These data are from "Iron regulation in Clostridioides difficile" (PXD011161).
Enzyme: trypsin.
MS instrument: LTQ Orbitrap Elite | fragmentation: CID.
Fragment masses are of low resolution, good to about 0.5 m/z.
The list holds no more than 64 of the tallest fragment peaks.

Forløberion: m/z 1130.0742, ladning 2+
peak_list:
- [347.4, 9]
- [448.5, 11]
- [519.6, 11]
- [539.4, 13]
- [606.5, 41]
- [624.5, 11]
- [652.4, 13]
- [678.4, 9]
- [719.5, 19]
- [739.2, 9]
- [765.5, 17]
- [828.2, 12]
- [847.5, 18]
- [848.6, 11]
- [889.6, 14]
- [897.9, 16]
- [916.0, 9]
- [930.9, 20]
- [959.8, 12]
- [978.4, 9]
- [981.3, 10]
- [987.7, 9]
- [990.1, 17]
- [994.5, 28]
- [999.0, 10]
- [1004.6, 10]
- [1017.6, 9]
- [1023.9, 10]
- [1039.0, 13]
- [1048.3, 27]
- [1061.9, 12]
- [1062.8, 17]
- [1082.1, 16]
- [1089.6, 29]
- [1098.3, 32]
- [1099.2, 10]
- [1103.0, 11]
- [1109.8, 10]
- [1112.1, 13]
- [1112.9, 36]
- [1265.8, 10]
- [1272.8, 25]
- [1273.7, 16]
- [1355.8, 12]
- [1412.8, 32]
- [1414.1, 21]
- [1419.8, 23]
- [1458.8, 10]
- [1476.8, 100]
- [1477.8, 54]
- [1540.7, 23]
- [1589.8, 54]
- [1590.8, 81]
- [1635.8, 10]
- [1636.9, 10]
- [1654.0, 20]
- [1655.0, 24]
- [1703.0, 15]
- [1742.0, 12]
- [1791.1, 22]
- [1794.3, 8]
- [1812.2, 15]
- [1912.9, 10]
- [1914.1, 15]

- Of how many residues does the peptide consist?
  22 residues long.

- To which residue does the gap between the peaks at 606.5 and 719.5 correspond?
  It works out to 113.0, which fits leucine or isoleucine (L/I) (residue mass 113.1).

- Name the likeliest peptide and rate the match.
  1. IIDGASILGM(+15.99)FMM(+15.99)GALSATTVK (0.90)
2. IIDGASILGM(+15.99)FM(+15.99)MGALSATTVK (0.10)
Same sequence; the site is what is uncertain.

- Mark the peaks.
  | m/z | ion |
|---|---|
| 347.4 | y3 |
| 539.4 | b6-H2O |
| 606.5 | y6 |
| 652.4 | b7-H2O |
| 719.5 | y7 |
| 765.5 | b8-H2O |
| 847.5 | y9 |
| 848.6 | y9 M+1 |
| 959.8 | y19^2 |
| 987.7 | b10 |
| 994.5 | y10 |
| 1265.8 | b12 |
| 1272.8 | y12 |
| 1273.7 | y12 M+1 |
| 1412.8 | b13 |
| 1419.8 | y13 |
| 1458.8 | y14-H2O |
| 1476.8 | y14 |
| 1477.8 | y14 M+1 |
| 1540.7 | b15 |
| 1589.8 | y15 |
| 1635.8 | b16-H2O |
| 1636.9 | b16-H2O M+1 |
| 1703.0 | y16 |
| 1912.9 | b19 |